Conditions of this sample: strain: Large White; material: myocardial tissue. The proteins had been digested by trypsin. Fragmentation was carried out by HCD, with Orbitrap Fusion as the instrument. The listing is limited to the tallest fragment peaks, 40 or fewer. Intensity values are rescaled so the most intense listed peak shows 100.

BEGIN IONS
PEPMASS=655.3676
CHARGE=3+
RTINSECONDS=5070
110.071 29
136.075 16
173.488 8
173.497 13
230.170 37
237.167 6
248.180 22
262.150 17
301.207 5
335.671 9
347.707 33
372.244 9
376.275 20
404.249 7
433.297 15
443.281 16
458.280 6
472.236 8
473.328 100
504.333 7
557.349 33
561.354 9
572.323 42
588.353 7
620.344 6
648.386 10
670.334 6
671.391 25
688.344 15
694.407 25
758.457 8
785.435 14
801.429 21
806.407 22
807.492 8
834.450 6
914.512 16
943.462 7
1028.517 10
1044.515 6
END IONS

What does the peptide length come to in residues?
13 residues long.

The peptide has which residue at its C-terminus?
D, aspartate.

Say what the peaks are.
230.170 intact tag, 557.349 b3, 347.707 b4^2, 110.071 H immonium, 694.407 b4, 806.407 y5, 472.236 y6^2, 807.492 b5, 404.249 b5^2, 943.462 y6, 620.344 y3, 1044.515 y7, 458.280 b2

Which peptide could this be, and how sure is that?
1. [TMT6plex]-N[Deamidated]LVHIITHGEEK[TMT6plex]D | 95%

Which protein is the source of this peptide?
MYL2 (MYL2, Q8MHY0), residues 154 to 166 (not unique: other genes encoding it, 1).